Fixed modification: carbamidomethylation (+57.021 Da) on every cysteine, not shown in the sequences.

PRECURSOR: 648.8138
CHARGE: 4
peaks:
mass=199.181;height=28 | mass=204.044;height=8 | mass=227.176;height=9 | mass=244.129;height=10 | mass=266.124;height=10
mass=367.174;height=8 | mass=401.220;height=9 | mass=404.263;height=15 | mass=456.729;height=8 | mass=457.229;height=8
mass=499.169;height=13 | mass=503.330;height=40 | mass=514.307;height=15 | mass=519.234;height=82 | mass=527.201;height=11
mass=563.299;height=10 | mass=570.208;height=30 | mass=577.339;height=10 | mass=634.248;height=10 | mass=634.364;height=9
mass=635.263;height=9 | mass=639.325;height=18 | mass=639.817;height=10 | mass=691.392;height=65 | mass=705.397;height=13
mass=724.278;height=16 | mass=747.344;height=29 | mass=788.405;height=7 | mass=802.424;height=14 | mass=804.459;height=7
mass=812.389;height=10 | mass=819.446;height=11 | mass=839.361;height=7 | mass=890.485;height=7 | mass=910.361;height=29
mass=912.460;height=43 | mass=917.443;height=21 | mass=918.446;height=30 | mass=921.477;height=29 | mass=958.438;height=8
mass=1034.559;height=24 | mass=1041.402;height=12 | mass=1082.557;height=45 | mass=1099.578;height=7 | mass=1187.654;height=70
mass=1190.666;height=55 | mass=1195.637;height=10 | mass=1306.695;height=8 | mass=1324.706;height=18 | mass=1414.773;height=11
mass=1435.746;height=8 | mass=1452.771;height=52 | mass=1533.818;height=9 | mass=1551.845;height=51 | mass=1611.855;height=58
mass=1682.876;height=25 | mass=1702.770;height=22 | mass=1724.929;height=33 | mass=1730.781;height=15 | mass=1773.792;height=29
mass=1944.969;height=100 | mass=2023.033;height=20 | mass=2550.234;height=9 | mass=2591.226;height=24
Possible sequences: {"[Carbamyl]-CGTHAPGWMVGAHPTVAQGMVTRK": "90%"}
Calculated monoisotopic mass: 2591.2308 Da | Mass error: -1.8 ppm | Bonds covered: 15 of 23 | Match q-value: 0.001
Interpreted peaks:
m/z 204.044: b(1)
m/z 266.124: internal-GAH
m/z 367.174: internal-GTHA
m/z 401.220: y(7)-H2O²⁺
m/z 404.263: y(3)
m/z 499.169: b(4)
m/z 503.330: y(4)
m/z 570.208: b(5)
m/z 634.364: y(5)
m/z 691.392: y(6)
m/z 724.278: b(7)
m/z 802.424: y(7)-NH3
m/z 819.446: y(7)
m/z 890.485: y(8)
m/z 910.361: b(8)
m/z 1041.402: b(9)
m/z 1187.654: y(11)
m/z 1306.695: y(12)-H2O
m/z 1324.706: y(12)
m/z 1435.746: y(14)-NH3
m/z 1452.771: y(14)
m/z 1533.818: y(15)-H2O
m/z 1551.845: y(15)
m/z 1682.876: y(16)
m/z 1702.770: b(16)
m/z 1773.792: b(17)
m/z 2023.033: y(19)

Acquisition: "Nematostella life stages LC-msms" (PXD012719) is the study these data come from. This one is from Nematostella vectensis. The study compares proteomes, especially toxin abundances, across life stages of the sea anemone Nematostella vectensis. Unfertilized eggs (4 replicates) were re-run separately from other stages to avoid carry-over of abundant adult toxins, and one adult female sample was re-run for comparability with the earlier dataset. Digestion protease: trypsin. Which instrument? Q Exactive. Note that fragments of known charge are reported as if singly charged.